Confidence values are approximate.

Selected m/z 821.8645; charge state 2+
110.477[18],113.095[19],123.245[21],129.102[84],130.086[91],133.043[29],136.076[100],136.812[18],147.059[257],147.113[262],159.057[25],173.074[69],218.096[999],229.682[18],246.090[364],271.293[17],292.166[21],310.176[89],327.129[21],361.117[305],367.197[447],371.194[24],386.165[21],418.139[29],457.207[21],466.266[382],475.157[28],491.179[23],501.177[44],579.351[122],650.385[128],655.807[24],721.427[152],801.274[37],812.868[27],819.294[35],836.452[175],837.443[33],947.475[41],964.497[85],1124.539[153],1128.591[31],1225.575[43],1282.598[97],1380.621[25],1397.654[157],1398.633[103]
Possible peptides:
#1 (carb)-MADGTC(cam)QDAAIVGYK (prob. 99%)
Elemental formula: C67H107N19O25S2; Theoretical neutral mass: 1641.7127 Da; Precursor mass error: +1.1 ppm; Stretches of unproven order: M1-A2
Peaks accounted for:
147.113,y1
310.176,y2
367.197,y3
466.266,y4
579.351,y5
650.385,y6
721.427,y7
836.452,y8
964.497,y9
1124.539,y10
1225.575,y11
1282.598,y12
246.090,b2
361.117,b3
418.139,b4
129.102,y1-18
130.086,y1-17
292.166,y2-18
947.475,y9-17
1380.621,y13-17
501.177,b5-18
147.059,a1
218.096,a2
812.868,precursor-18^2
371.194,internal DAAI
386.165,internal QDAA
475.157,internal C(cam)QDA
133.043,Imm-C(cam)
136.076,Imm-Y

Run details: Biological source: Homo sapiens. Experimental condition: run type: fraction series; strain: MHCC97H; material: cells; health: hepatocellular carcinoma; method: Q Exactive, data-dependent LC-MS/MS. Fragmentation method: HCD.